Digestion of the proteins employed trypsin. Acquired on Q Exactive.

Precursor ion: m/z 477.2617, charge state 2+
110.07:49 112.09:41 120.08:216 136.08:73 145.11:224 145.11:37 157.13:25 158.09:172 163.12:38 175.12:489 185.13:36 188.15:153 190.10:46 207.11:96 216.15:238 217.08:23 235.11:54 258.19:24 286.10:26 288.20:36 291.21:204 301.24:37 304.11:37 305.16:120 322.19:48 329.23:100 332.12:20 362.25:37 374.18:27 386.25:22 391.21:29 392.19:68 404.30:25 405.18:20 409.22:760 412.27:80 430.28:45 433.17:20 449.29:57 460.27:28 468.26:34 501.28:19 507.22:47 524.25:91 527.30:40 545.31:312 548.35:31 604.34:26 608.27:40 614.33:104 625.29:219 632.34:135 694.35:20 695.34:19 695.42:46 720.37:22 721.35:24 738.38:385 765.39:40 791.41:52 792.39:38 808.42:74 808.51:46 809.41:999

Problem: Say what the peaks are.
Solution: 175.12 y1 +R, 322.19 y2 +F, 409.22 y3 +S, 524.25 y4 +D, 625.29 y5 +T, 738.38 y6 +L, 216.15 b1 +[+144.1021]-A, 329.23 b2 +L, 430.28 b3 +T, 545.31 b4 +D, 632.34 b5 +S, 158.09 y1-NH3, 305.16 y2-NH3, 391.21 y3-H2O, 392.19 y3-NH3, 507.22 y4-NH3, 608.27 y5-NH3, 720.37 y6-H2O, 721.35 y6-NH3, 412.27 b3-H2O, 527.30 b4-H2O, 614.33 b5-H2O, 188.15 a1, 301.24 a2, 604.34 a5, 468.26 precursor-H2O²⁺, 207.11 internal-SF-CO, 217.08 internal-TD, 235.11 internal-SF, 286.10 internal-TDS-H2O, 304.11 internal-TDS, 112.09 immonium R-NH3, 120.08 immonium F, 145.11 cleaved tag

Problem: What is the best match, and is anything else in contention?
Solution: [+144.1021]-ALTDSFR (99%)

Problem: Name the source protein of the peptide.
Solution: Sorcin (Sri, Q6P069), residues 168 to 174.

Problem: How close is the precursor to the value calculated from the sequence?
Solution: The computed m/z is 477.2623; the error is therefore -1.2 ppm.

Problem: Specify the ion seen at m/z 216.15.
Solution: The signal at m/z 216.15 is annotated b1: the first residue (A), charge 1+.

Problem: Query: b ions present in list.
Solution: b1, b2, b3, b4 and b5.